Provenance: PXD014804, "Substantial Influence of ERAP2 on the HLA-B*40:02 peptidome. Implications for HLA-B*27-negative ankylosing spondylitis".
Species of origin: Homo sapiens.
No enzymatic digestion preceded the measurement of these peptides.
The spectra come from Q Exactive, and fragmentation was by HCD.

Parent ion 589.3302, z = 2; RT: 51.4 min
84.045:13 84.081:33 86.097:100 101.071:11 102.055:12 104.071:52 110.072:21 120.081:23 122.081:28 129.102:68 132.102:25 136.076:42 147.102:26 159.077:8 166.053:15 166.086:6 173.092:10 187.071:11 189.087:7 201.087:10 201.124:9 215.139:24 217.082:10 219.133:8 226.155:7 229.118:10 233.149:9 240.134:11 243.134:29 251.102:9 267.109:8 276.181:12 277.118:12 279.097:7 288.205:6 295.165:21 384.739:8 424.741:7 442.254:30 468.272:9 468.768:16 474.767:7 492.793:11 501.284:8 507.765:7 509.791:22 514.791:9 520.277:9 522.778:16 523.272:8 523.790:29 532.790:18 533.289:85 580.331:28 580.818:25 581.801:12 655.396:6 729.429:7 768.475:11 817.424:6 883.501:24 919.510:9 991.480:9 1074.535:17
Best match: IERKQLDYL
ID confidence: confident
Mods: none
Calculated monoisotopic mass: 1176.6503 Da
Explained intensity: 44%
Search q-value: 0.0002
From protein: Serine/threonine-protein kinase VRK2 (VRK2, Q86Y07)
Protein's organism: Homo sapiens
Observed mass: 1176.646 Da
Stretches of unproven order: R3-Q5
Marked peaks: y1 at 132.102, y2 at 295.165, y4 at 523.272, y7 2+ at 468.272, y8 2+ at 532.790, b2 at 243.134, b5 at 655.396, b6 at 768.475, b6 2+ at 384.739, b7 at 883.501, b7 2+ at 442.254, b8 2+ at 523.790, a2 at 215.139, precursor-H2O 2+ at 580.331, precursor-NH3 2+ at 580.818, imm E-H2O at 84.045, imm K-NH3 at 84.081, imm L/I at 86.097, imm Q at 101.071, imm E at 102.055, imm Y at 136.076